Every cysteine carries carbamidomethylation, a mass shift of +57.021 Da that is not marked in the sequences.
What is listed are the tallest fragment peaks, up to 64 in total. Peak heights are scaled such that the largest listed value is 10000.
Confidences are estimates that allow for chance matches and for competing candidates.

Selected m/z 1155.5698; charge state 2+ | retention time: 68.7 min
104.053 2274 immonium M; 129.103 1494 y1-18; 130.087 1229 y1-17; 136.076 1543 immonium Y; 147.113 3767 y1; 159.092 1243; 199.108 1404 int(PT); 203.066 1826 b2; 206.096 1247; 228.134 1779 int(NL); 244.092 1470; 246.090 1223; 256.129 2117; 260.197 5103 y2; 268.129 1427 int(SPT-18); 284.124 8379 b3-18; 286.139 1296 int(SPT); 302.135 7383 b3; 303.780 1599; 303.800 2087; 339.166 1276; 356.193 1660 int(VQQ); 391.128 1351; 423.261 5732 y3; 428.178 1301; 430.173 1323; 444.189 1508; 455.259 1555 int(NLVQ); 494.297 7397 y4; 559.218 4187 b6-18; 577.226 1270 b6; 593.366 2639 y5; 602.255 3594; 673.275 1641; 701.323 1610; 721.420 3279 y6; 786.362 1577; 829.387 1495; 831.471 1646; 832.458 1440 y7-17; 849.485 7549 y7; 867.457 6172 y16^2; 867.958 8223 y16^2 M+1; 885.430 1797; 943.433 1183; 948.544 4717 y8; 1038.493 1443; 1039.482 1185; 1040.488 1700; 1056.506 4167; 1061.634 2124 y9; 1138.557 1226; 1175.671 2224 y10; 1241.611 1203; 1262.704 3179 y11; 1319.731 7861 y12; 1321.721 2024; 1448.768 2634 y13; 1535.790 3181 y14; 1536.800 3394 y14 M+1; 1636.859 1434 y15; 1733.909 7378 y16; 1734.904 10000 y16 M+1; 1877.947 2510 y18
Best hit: DSVMGSPTSEGSNLVQQVAYLK (99%)
Mods: none
Formula: C98H160N26O36S
Calculated monoisotopic mass: 2309.1209 Da
Cleavages seen: 19 of 21
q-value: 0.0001
Peptide ends: one end was not made by the enzyme

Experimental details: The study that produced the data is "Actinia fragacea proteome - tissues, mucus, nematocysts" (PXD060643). The sample comes from Actinia fragacea. Experimental condition: extract: SDT buffer protein extract, trypsin digest. Peptides were generated by digestion with trypsin. Spectra were recorded on Q Exactive HF using HCD fragmentation.